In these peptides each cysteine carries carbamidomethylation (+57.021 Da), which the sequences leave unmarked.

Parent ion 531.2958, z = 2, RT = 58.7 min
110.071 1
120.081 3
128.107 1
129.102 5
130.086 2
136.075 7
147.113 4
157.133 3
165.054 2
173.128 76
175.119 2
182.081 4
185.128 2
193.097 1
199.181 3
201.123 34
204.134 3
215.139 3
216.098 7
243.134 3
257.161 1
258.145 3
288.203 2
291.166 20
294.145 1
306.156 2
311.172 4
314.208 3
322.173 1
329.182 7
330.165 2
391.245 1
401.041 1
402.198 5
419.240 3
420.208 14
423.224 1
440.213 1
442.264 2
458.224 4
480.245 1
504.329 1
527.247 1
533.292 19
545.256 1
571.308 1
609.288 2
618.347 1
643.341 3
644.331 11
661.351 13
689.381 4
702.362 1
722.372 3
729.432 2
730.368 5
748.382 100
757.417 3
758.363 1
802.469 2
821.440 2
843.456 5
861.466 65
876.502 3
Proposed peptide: SLISQLESGK
Posterior probability: 0.99
Modifications: none | Elemental formula: C45H80N12O17 | Calculated mass: 1060.5764 Da | Mass error: +0.6 ppm | Explained intensity: 85% | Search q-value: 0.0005 | Stretches of unproven order: S1-L2
Peak labels:
  748.38 y7
  173.13 a2
  861.47 y8
  201.12 b2
  291.17 y3
  533.29 y5
  420.21 y4
  661.35 y6
  644.33 y6-NH3
  329.18 internal-ISQ
  216.10 internal-SQ
  402.20 y4-H2O
  129.10 y1-H2O
  843.46 y8-H2O
  730.37 y7-H2O
  147.11 y1
  458.22 internal-SQLE
  311.17 internal-ISQ-H2O
  243.13 internal-LE
  204.13 y2
  314.21 b3
  258.15 y5-H2O++
  643.34 y6-H2O
  215.14 internal-LE-CO
  442.26 internal-LISQ
  130.09 y1-NH3
  330.17 internal-LES
  322.17 y6-H2O++

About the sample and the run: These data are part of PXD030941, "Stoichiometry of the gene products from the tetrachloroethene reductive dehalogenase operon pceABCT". The protease here was trypsin. The mass spectrometer used for acquisition was Orbitrap Exploris 480.